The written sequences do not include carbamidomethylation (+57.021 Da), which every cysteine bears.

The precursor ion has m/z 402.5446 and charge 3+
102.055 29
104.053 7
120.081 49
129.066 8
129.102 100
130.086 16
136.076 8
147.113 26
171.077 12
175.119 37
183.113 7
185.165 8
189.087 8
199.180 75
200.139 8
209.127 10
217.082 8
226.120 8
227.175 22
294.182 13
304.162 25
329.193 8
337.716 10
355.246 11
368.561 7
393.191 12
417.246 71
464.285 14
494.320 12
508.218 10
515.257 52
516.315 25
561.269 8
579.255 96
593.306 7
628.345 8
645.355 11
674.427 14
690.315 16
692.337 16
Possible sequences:
  AKTMEEVLER: confident
Formula: C50H88N14O18S
Monoisotopic mass: 1204.6122 Da
Backbone bonds with an ion: 6 of 9
Neutral mass: 1204.612 Da
Fragment ions: y1 (175.119), y2 (304.162), y3 (417.246), y3 2+ (209.127), y4 (516.315), y5 (645.355), b2 (200.139), b5 (561.269), b6 (690.315), b2-NH3 (183.113), imm(E) (102.055), imm(M) (104.053)

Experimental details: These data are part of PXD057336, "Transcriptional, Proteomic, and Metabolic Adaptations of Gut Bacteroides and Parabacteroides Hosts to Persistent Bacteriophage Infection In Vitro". Digestion was done with trypsin. Tandem mass spectra were obtained on Orbitrap Exploris 480 by means of HCD fragmentation.